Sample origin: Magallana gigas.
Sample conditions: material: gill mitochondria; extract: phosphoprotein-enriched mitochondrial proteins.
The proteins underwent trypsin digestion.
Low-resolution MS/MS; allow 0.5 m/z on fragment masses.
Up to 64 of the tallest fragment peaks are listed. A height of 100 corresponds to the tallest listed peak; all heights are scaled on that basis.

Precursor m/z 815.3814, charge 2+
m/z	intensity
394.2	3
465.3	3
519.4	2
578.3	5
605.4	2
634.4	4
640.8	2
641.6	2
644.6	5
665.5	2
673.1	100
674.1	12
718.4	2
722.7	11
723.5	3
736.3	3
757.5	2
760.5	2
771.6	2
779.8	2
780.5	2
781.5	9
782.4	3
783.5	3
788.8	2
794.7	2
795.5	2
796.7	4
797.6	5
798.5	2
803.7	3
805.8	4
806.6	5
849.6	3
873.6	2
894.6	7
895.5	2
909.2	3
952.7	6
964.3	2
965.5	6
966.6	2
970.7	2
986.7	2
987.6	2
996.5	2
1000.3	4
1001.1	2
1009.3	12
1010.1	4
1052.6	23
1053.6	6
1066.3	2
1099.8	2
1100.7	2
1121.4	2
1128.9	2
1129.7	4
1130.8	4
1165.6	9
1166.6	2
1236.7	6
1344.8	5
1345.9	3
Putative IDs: {"M[Oxidation]DMAISALFDGDLSK": "75%", "MDM[Oxidation]AISALFDGDLSK": "25%"}
The peaks do not settle the modification site.
Peaks accounted for (top candidate):
* 519.4 = y5
* 634.4 = y6 +D
* 781.5 = y7 +F
* 894.6 = y8 +L
* 965.5 = y9 +A
* 1052.6 = y10 +S
* 1165.6 = y11 +I
* 1236.7 = y12 +A
* 394.2 = b3 +M[Oxidation]DM
* 465.3 = b4 +A
* 578.3 = b5 +I
* 736.3 = b7 +SA
* 849.6 = b8 +L
* 996.5 = b9 +F
* 718.4 = b7-H2O
* 806.6 = parent-H2O++
* 782.4 = y7 isotope
* 895.5 = y8 isotope
* 966.6 = y9 isotope
* 1053.6 = y10 isotope
* 1166.6 = y11 isotope